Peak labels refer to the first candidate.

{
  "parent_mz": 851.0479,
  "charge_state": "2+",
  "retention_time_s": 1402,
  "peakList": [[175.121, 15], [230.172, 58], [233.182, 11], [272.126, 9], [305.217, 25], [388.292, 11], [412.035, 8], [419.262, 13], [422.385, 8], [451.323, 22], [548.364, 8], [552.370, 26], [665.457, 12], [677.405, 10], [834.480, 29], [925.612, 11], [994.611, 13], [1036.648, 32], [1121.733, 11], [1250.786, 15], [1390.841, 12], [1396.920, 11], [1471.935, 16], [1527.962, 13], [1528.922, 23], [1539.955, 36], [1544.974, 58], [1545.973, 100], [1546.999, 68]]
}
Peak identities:
* 451.32 = y1 +K[+304.2071]
* 552.37 = y2 +T
* 665.46 = y3 +L
* 419.26 = b1 +[+304.2071]-N
* 1036.65 = b4 +K[+304.2071]GQ
* 1250.79 = b6 +LT
* 305.22 = cleaved tag
Likeliest peptide: [+304.2071]-NK[+304.2071]GQLTK[+304.2071] (0.98)
PTMs: a TMTpro tag on the N-terminus, a TMTpro tag on K2 and a TMTpro tag on K7; Monoisotopic mass: 1700.0766 Da; Matched intensity: 21%; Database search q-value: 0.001; Protein match: Septin-7 (Septin7, O55131); Protein positions: 326-332; Residues the ladder does not order: K2-Q4

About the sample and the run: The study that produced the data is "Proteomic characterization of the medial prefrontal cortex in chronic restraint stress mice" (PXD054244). Sampled organism(s): Mus musculus. The protease used was trypsin. The spectra were recorded on Orbitrap Fusion Lumos.